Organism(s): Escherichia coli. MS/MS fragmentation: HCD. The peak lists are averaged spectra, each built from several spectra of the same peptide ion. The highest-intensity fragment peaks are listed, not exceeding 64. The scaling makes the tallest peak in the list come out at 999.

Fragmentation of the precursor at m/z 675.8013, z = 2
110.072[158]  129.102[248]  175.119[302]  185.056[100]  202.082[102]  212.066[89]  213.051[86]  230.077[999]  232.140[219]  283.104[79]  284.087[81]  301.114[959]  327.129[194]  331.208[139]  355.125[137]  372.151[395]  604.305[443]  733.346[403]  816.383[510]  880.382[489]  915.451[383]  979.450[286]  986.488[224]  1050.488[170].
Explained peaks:
- y1 +R, 175.12
- y2 +G, 232.14
- y3 +V, 331.21
- y6 +GSE, 604.31
- y7 +E, 733.35
- y8 +M[Oxidation], 880.38
- y9 +V, 979.45
- y10 +A, 1050.49
- b2 +DN, 230.08
- b3 +A, 301.11
- b4 +A, 372.15
- y8-CH4SO, 816.38
- y9-CH4SO, 915.45
- y10-CH4SO, 986.49
- b2-H2O, 212.07
- b2-NH3, 213.05
- b3-H2O, 283.10
- b3-NH3, 284.09
- b4-NH3, 355.13
- a2, 202.08
Proposed sequence: DNAAVM[Oxidation]EGSEVGR (confident, 99%)
Molecular formula: C52H87N17O23S; Calculated monoisotopic mass: 1349.5881 Da; Explained intensity: 90%; Bonds covered: 9 of 12; Species: Escherichia coli